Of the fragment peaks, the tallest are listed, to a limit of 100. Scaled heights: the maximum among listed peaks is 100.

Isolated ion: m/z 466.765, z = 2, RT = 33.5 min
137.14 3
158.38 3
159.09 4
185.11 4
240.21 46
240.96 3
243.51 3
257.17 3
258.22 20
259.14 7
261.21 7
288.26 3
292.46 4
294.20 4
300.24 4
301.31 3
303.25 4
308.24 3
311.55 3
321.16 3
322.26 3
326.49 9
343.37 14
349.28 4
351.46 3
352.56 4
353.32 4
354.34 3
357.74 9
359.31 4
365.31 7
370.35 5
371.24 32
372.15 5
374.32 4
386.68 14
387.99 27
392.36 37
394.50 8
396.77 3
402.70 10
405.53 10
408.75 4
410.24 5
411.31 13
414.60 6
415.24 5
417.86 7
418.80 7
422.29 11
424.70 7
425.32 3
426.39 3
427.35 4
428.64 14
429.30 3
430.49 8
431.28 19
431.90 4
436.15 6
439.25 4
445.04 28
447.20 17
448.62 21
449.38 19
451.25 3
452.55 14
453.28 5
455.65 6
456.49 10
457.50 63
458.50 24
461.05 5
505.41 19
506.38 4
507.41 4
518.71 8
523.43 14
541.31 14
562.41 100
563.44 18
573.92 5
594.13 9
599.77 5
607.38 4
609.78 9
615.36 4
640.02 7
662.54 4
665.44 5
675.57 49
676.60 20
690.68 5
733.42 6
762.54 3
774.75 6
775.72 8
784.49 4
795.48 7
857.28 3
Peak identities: 321.16 -> y(2) +C[+71.0371]K | 392.36 -> y(3) +A | 505.41 -> y(4) +L | 562.41 -> y(5) +G | 675.57 -> y(6) +L | 387.99 -> y(7)++ +V | 431.28 -> y(8)++ +S | 159.09 -> b(2) +AS | 258.22 -> b(3) +V | 371.24 -> b(4) +L | 541.31 -> b(6) +GL | 303.25 -> y(2)-H2O | 374.32 -> y(3)-H2O | 240.21 -> b(3)-H2O | 353.32 -> b(4)-H2O | 523.43 -> b(6)-H2O | 457.50 -> prec-H2O++ | 372.15 -> b(4) M+1 | 506.38 -> y(4) M+1 | 563.44 -> y(5) M+1 | 676.60 -> y(6) M+1
Candidate: ASVLGLAC[+71.0371]K - fair, 75%
Observed mass: 931.515 Da

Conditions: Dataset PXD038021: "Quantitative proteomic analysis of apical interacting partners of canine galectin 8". The sample material stems from Canis lupus familiaris. The sample: treatment: GST-galectin 8 pull-down; extract: apical biotinylation and two-step affinity purification. Enzyme: trypsin. Instrument: LTQ Orbitrap Elite, CID. Low-resolution MS/MS; allow 0.5 m/z on fragment masses.